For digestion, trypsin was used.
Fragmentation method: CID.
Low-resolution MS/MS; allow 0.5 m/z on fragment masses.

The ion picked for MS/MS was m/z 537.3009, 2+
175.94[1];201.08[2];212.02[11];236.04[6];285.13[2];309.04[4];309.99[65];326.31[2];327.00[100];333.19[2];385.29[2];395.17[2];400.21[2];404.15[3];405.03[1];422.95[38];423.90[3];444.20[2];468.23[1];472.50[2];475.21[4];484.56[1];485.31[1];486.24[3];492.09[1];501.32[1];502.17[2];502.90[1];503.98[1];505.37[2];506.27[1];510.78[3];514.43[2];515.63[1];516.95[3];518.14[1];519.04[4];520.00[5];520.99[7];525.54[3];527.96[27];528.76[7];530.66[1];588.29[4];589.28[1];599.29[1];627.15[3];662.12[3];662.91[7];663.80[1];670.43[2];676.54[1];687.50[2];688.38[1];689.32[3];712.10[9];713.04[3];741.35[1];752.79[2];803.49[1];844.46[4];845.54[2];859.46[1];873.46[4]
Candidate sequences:
#1 VTGEVLAASAR - high, 90%
Mass error: -0.4 ppm
Matched intensity: 12%
Fragment annotation:
y(4): 404.15
y(4) iso1: 405.03
y(5): 475.21
b(5): 486.24
prec-H2O++: 527.96
y(6): 588.29
y(6) iso1: 589.28
y(9): 873.46